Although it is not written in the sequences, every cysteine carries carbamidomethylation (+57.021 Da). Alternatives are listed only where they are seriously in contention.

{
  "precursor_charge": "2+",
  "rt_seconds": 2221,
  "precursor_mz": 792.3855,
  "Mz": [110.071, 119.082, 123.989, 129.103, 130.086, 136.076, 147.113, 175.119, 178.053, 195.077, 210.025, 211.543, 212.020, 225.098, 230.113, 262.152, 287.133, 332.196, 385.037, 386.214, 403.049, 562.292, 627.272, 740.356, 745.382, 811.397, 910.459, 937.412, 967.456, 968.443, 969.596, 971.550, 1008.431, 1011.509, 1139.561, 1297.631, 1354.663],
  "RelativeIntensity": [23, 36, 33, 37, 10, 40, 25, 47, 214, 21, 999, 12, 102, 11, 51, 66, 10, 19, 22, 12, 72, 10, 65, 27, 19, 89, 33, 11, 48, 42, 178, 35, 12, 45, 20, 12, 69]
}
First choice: TQGGTQTVAISYDSR (very strong, 99%)
Mods: none
Chemical formula: C65H106N20O26
Calculated mass: 1582.7587 Da
Precursor mass error: -1.4 ppm
Explained intensity: 22%
Backbone bonds with an ion: 10 of 14
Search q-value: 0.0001
Precursor neutral mass: 1582.756 Da
Ions assigned: 136.076 Imm-Y; 175.119 y1; 230.113 b2; 262.152 y2; 287.133 b3; 627.272 y5; 740.356 y6; 811.397 y7; 910.459 y8; 1011.509 y9; 1139.561 y10; 1297.631 y12; 1354.663 y13

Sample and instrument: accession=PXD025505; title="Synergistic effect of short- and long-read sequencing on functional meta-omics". The study compares short-read, long-read and hybrid metagenomic assemblies for gene and protein prediction. For one human fecal sample from a healthy volunteer, metatranscriptomic and metaproteomic data were used to check the metagenome-based protein predictions. The single metaproteomic run is searched against the predicted protein databases. Sample details: organism: human gut metagenome; material: feces; clinical group: healthy; extract: protein fraction from sequential DNA/RNA/protein extraction, in-gel tryptic digest. Peptides were generated by digestion with trypsin. Tandem mass spectra were obtained on Q Exactive HF.